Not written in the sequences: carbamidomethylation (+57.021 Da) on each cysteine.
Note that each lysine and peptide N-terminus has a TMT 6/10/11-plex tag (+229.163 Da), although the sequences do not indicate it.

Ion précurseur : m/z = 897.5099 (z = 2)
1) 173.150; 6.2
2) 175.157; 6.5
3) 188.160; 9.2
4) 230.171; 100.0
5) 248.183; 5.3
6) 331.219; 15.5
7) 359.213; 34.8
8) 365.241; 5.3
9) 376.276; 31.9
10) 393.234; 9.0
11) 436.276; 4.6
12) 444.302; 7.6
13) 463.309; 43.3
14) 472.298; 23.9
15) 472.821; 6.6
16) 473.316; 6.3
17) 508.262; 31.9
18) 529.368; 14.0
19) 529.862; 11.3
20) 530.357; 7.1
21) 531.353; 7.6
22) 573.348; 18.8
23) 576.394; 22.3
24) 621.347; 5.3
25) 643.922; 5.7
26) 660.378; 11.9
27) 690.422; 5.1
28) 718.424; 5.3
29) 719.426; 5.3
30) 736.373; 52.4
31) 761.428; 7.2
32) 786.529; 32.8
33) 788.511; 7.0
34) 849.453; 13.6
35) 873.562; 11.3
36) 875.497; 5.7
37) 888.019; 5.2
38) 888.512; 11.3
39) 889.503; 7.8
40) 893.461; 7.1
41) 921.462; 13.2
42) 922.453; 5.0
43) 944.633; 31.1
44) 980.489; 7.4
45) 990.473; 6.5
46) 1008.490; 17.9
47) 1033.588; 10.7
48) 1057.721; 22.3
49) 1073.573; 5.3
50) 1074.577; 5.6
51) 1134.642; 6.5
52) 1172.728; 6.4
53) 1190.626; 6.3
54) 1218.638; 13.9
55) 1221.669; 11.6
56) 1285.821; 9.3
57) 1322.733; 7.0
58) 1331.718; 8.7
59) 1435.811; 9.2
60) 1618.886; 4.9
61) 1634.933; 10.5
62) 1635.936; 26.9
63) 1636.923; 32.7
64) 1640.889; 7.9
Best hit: ELTSTCSPIISK
Reliability: very strong, 99%
Modified residues: only the fixed ones; Formula: C72[13C]8H138N16[15N]2O25S; Mass error: +2.3 ppm; Explained intensity: 54%; Backbone bonds with an ion: 10 of 11; Protein match: Heat shock 70 kDa protein 4 (HSPA4, P34932); Position in protein: 774-785; Order not fixed by the main ion series: P8-I9
Assigned peaks: 230.171 is intact tag, 331.219 is a1, 359.213 is b1, 376.276 is y1, 444.302 is a2, 463.309 is y2, 472.298 is b2, 573.348 is b3, 576.394 is y3, 660.378 is b4, 761.428 is b5, 786.529 is y5, 873.562 is y6, 888.512 is precursor-H2O++, 893.461 is a6, 921.462 is b6, 980.489 is a7, 990.473 is b7-H2O, 1008.490 is b7, 1033.588 is y7, 1134.642 is y8, 1190.626 is a9, 1218.638 is b9, 1221.669 is y9, 1322.733 is y10, 1331.718 is b10, 1435.811 is y11

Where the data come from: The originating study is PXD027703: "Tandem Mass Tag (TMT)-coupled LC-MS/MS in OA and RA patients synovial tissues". Derived from Homo sapiens. Quantitative proteomics comparing synovial tissue from rheumatoid arthritis and osteoarthritis patients undergoing joint replacement. Patient samples were pooled into three groups per disease, TMT-labelled, combined into one multiplex and fractionated by high pH reversed phase; each run is one fraction of the mixed sample. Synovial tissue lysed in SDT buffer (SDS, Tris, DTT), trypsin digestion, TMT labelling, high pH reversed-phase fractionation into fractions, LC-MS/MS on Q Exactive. The sample: run type: fraction series; material: synovial tissue; mixed groups: rheumatoid arthritis pools and osteoarthritis pools; extract: high pH reversed-phase peptide fraction. Digest: trypsin. Spectra from Q Exactive, fragmentation method HCD.